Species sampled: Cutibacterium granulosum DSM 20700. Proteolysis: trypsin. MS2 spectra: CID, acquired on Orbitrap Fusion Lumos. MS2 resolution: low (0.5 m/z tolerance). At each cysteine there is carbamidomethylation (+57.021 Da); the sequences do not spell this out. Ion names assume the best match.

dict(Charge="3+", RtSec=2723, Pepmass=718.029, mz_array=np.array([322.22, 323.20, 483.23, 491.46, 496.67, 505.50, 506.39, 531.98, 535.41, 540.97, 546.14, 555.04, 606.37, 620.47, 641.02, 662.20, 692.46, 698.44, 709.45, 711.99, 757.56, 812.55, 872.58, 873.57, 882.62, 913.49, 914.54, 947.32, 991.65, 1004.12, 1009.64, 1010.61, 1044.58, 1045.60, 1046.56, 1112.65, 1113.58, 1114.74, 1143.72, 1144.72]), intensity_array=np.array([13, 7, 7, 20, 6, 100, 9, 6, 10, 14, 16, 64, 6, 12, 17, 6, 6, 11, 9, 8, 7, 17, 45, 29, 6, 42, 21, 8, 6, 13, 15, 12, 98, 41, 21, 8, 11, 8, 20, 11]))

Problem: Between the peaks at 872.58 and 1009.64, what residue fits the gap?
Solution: Measured gap 137.06 versus residue mass 137.06: a match to histidine (H).

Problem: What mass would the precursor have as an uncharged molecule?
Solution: 2151.065 Da, found by subtracting 1.00728 from the m/z and multiplying the difference by 3.

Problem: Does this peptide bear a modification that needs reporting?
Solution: No.

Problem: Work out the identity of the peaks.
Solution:
b9²⁺ 505.50
y5 535.41
b10-H2O²⁺ 546.14
b10²⁺ 555.04
b11²⁺ 620.47
y11²⁺ 641.02
y6 698.44
b7 757.56
y7 812.55
b8 872.58
b8 iso1 873.57
y8 913.49
y8 iso1 914.54
b17²⁺ 947.32
b9-H2O 991.65
b9 1009.64
y9 1044.58
y9 iso1 1045.60
y10 1143.72
y10 iso1 1144.72

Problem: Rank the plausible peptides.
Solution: AFSRPVVDHVMTNYSGMLK, probability 0.99

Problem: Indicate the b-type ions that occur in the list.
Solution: b7, b8, b9, b10, b11 and b17.

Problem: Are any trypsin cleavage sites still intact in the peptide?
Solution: No site was missed.

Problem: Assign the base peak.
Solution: Identity of m/z 505.50: b9²⁺ - the first 9 residues (AFSRPVVDH), charge 2+.